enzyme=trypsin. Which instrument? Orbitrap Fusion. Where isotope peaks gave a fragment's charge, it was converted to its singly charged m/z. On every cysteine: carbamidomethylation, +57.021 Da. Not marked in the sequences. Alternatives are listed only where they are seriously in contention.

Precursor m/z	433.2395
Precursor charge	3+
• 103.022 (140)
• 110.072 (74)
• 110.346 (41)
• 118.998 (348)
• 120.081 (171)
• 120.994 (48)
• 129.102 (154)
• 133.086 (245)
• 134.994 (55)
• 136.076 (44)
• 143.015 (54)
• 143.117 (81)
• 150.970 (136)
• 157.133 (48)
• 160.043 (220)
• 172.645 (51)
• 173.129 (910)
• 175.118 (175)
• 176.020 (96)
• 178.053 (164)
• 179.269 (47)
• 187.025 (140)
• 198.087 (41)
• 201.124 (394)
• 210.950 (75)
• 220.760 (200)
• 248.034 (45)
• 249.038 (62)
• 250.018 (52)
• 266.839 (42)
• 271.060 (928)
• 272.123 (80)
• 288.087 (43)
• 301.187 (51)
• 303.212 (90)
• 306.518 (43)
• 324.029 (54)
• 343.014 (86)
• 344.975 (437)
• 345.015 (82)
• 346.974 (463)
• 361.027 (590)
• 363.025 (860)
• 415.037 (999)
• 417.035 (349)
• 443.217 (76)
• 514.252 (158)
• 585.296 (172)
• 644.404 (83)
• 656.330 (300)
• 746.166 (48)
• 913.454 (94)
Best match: LSIASGIAAAMHR
Confidence in the match: 99%
Modifications: none; Formula: C55H96N18O16S; Mass error: -0.4 ppm; Matched intensity: 23%; Observed mass: 1296.697 Da; Stretches of unproven order: L1-S2, I3-A4, S5-I7, M11-H12
Labelled peaks: 173.13 -> a2 | 201.12 -> b2 | 656.33 -> y6 | 175.12 -> y1 | 585.30 -> y5 | 514.25 -> y4 | 913.45 -> y9 | 443.22 -> y3 | 110.07 -> imm. H